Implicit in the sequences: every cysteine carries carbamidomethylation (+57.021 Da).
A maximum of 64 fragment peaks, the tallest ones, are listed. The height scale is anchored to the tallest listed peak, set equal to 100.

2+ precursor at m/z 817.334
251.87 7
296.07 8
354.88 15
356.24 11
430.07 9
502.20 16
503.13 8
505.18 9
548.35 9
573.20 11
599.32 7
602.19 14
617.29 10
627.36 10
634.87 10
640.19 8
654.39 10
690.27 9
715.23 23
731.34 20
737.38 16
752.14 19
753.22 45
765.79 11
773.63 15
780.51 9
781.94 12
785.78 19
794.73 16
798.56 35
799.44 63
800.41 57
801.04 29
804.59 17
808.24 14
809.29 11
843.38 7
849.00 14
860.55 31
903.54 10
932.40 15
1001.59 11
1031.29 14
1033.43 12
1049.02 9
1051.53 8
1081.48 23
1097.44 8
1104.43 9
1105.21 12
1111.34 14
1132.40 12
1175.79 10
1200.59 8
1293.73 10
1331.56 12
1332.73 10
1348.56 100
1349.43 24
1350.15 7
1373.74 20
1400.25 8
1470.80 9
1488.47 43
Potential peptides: {"WVDEDEENDGPSNK": "almost certain, 99%"}
Elemental formula: C67H96N18O30; Monoisotopic mass: 1632.6540 Da; Share of listed intensity explained: 29%; Cleavages seen: 6 of 13; Source protein: CS domain-containing protein (KP509_15G075800, A0A8T2T4W0); Stretches of unproven order: W1-V2, D3-E4, D5-E6, N8-D9, G10-S12, N13-K14
Explained peaks:
  502.20 y5
  731.34 y7
  860.55 y8
  1104.43 y10
  1348.56 y12
  903.54 b7
  1132.40 b9
  1373.74 b12
  599.32 y6-18
  843.38 y8-17
  1331.56 y12-17
  627.36 b5-18
  617.29 y6 or a5
  808.24 prec-18^2+
  1332.73 y12-17 13C
  1349.43 y12 13C

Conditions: This one is from Ceratopteris richardii. Conditions of this sample: run type: fraction series; material: frond extract; extract: native extract, size exclusion chromatography. Proteins were proteolysed with trypsin. Acquisition was done on Orbitrap Fusion. Fragment masses are of low resolution, good to about 0.5 m/z.